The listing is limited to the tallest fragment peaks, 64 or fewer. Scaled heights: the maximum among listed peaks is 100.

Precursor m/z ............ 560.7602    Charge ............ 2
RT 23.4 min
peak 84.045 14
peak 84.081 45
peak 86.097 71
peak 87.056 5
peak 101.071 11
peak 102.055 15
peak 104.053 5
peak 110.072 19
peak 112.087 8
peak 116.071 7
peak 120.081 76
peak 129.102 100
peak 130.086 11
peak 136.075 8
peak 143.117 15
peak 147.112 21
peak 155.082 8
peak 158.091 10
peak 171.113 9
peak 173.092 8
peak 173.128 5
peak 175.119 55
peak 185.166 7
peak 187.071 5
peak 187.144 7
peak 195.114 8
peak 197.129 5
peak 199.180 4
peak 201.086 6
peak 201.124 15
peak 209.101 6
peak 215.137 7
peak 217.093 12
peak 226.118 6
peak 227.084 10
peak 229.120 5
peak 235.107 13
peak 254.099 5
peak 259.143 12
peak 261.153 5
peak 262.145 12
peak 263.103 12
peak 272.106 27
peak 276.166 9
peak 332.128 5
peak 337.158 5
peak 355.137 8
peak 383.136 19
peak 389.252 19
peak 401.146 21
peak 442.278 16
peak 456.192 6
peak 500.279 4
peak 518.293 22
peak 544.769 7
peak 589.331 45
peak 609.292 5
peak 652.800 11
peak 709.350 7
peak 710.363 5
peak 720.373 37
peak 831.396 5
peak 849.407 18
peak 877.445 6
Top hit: C[Pyro-carbamidomethyl]KEMAELTR
Confidence: likely
Observed mass: 1119.506 Da
Explained peaks:
  84.05 imm(E-H2O)
  84.08 imm(K-NH3)
  86.10 imm(L/I)
  102.06 imm(E)
  104.05 imm(M)
  112.09 imm(R-NH3)
  158.09 y1-NH3
  175.12 y1
  254.10 b2-H2O
  259.14 y2-NH3
  272.11 b2
  276.17 y2
  332.13 int. EMA
  383.14 b3-H2O
  389.25 y3
  401.15 b3
  500.28 y4-H2O
  518.29 y4
  589.33 y5
  720.37 y6
  831.40 y7-H2O
  849.41 y7

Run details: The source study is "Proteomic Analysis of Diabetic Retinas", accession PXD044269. The sample under study is from Mus musculus. Recorded for this sample: strain: C57BL/6J; material: retina; extract: global proteome (no glycan enrichment). Enzymatic digestion was performed using trypsin. These are HCD spectra acquired on LTQ Orbitrap Velos.